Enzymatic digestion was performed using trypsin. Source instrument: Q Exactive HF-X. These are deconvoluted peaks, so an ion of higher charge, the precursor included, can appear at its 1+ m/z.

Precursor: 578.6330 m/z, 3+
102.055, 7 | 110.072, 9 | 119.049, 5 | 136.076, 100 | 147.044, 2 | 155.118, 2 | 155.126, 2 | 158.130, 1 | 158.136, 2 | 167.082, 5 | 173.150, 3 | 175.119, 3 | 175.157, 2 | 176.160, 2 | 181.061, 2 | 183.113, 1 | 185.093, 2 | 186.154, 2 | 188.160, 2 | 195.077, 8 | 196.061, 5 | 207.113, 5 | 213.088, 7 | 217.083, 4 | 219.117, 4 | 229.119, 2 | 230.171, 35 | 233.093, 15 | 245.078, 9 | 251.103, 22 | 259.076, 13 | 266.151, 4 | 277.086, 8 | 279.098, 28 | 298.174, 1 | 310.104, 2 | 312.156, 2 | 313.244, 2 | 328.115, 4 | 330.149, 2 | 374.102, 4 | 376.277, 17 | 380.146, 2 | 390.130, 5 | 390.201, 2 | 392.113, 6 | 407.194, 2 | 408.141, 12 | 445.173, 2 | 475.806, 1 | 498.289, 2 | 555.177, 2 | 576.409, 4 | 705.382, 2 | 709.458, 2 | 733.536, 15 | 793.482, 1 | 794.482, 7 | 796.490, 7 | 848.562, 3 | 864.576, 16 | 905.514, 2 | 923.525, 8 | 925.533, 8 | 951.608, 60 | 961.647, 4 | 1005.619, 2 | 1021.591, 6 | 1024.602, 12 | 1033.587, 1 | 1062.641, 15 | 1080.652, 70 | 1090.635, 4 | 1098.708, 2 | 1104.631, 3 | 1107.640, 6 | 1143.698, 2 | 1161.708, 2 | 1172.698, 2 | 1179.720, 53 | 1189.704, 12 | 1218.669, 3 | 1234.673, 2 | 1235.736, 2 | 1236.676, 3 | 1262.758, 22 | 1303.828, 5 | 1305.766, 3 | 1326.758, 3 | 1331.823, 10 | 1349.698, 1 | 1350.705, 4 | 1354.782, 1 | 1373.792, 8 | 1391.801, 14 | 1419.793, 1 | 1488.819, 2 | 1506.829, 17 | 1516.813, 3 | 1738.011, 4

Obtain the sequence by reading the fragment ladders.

The 3+ precursor at m/z 578.6330 corresponds to a neutral mass of 1732.877 Da.

y fragments, read from the C-terminus, starting with one water and one proton (19.018):
y1 376.277: +357.259 = K(+229.16)
y2 733.536: +357.259 = K(+229.16)
y3 864.576: +131.040 = M
y4 951.608: +87.032 = S
y5 1080.652: +129.044 = E
y6 1179.720: +99.068 = V
y7 1326.758: +147.038 = M(+15.99)
From the last y ion to the whole peptide (MH+): 407.13 = residues not identified by this step

b ladder, read from the N-terminal end, beginning with a proton (1.007):
b2 279.098: +278.091 = tentatively D + Y, or F + M, or M + M(+15.99), order unknown
b3 408.141: +129.043 = E
b4 555.177: +147.036 = M(+15.99)

Putting the steps together: (278.091 Da)EM[Oxidation]VESMK[TMT6plex]K[TMT6plex]. This is not a full sequence.

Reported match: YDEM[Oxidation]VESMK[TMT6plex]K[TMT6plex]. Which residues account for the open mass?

YD weighs 278.090, for the gap of 278.091.
Its calculated mass is 1732.878 Da, and the precursor gives 1732.877.

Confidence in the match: confident, 99%
Ions assigned:
376.277 → y1
733.536 → y2
864.576 → y3
951.608 → y4
1080.652 → y5
1179.720 → y6
1326.758 → y7
279.098 → b2
408.141 → b3
555.177 → b4
1062.641 → y5-H2O
1161.708 → y6-H2O
1262.758 → y7-CH4SO
1391.801 → y8-CH4SO
1506.829 → y9-CH4SO
390.130 → b3-H2O
251.103 → a2
380.146 → a3
217.083 → int ES
229.119 → int VE
245.078 → int DE
259.076 → int EM[Oxidation]-H2O
277.086 → int EM[Oxidation]
374.102 → int DEM[Oxidation]-H2O
392.113 → int DEM[Oxidation]
705.382 → int ESMK[TMT6plex]
102.055 → imm E
136.076 → imm Y
230.171 → cleaved tag